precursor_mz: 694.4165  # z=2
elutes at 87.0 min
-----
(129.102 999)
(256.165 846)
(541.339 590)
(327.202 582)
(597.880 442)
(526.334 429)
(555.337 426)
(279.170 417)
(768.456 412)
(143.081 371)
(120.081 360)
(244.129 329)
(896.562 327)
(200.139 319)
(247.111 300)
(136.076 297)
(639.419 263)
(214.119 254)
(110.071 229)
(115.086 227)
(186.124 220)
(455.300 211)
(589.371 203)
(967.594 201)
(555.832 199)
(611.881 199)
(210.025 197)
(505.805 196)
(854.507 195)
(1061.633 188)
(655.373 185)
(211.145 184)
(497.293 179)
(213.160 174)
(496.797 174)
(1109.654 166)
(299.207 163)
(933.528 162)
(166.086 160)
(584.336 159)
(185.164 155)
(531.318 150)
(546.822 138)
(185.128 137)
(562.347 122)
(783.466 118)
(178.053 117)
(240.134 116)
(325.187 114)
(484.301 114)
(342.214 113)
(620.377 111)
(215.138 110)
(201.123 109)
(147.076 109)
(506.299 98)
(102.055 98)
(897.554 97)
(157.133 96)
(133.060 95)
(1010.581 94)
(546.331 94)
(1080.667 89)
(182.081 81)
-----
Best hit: AALAKAIEKNVLF
Posterior probability: 99%
PTMs: none | Calculated mass: 1386.8235 Da | Precursor error: -3.6 ppm | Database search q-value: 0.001 | Protein match: cAMP-dependent protein kinase type I-alpha regulatory subunit (PRKAR1A, P10644) | Taxon: Homo sapiens | Precursor neutral mass: 1386.818 Da
Annotation:
-----
(129.102 999) "?"
(256.165 846) "b3"
(541.339 590) "?"
(327.202 582) "b4"
(597.880 442) "?"
(526.334 429) "b6"
(555.337 426) "b11²⁺"
(279.170 417) "y2"
(768.456 412) "b8"
(143.081 371) "b2"
(120.081 360) "imm. F"
(244.129 329) "?"
(896.562 327) "b9"
(200.139 319) "AK internal"
(247.111 300) "?"
(136.076 297) "?"
(639.419 263) "b7"
(214.119 254) "NV internal"
(110.071 229) "?"
(115.086 227) "a2"
(186.124 220) "NV-CO internal"
(455.300 211) "b5"
(589.371 203) "?"
(967.594 201) "?"
(555.832 199) "?"
(611.881 199) "b12²⁺"
(210.025 197) "?"
(505.805 196) "b10²⁺"
(854.507 195) "?"
(1061.633 188) "y9"
(655.373 185) "?"
(211.145 184) "?"
(497.293 179) "b10-NH3²⁺"
(213.160 174) "VL internal"
(496.797 174) "b10-H2O²⁺"
(1109.654 166) "b11"
(299.207 163) "a4"
(933.528 162) "y8"
(166.086 160) "y1"
(584.336 159) "?"
(185.164 155) "VL-CO internal"
(531.318 150) "y9²⁺"
(546.822 138) "b11-NH3²⁺"
(185.128 137) "AL internal"
(562.347 122) "?"
(783.466 118) "?"
(178.053 117) "?"
(240.134 116) "?"
(325.187 114) "?"
(484.301 114) "?"
(342.214 113) "KNV internal"
(620.377 111) "y5"
(215.138 110) "?"
(201.123 109) "?"
(147.076 109) "?"
(506.299 98) "?"
(102.055 98) "imm. E"
(897.554 97) "?"
(157.133 96) "AL-CO internal"
(133.060 95) "?"
(1010.581 94) "b10"
(546.331 94) "b11-H2O²⁺"
(1080.667 89) "?"
(182.081 81) "?"
-----

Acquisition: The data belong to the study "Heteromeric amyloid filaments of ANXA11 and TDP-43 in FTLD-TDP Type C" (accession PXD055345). The biological source of the sample is Homo sapiens. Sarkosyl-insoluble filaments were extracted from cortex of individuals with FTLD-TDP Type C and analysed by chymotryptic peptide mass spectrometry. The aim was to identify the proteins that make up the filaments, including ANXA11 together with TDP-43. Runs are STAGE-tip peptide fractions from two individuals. The sample: material: prefrontal cortex, sarkosyl-insoluble filament extract; clinical group: FTLD-TDP type C; extract: sarkosyl-insoluble, chymotrypsin digest; fraction: 1. Protease for the digest: chymotrypsin. Instrument and fragmentation method: Q Exactive Plus, HCD.